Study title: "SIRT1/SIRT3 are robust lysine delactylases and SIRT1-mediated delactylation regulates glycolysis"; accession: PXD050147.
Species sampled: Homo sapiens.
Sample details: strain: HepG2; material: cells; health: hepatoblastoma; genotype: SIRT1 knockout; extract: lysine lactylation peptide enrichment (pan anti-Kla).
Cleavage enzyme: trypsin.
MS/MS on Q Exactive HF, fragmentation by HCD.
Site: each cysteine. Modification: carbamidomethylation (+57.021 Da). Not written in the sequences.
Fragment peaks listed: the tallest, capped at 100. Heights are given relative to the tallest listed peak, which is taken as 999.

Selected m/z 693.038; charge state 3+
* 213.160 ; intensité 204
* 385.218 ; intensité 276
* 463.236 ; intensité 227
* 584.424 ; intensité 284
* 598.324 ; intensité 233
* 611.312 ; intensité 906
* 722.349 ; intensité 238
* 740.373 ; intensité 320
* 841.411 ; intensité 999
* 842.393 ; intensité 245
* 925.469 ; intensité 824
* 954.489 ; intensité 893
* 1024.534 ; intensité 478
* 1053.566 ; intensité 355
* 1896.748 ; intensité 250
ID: PATAGK(+72.02)AGGAAVVITEPEHTK (low)
Precursor neutral mass: 2076.092 Da
What each peak is:
y7	841.411
y5	611.312
y8	954.489
b11	925.469
b12	1024.534
y9	1053.566
y3	385.218
y6-H2O	722.349
b6	598.324
b11²⁺	463.236
int. VI	213.160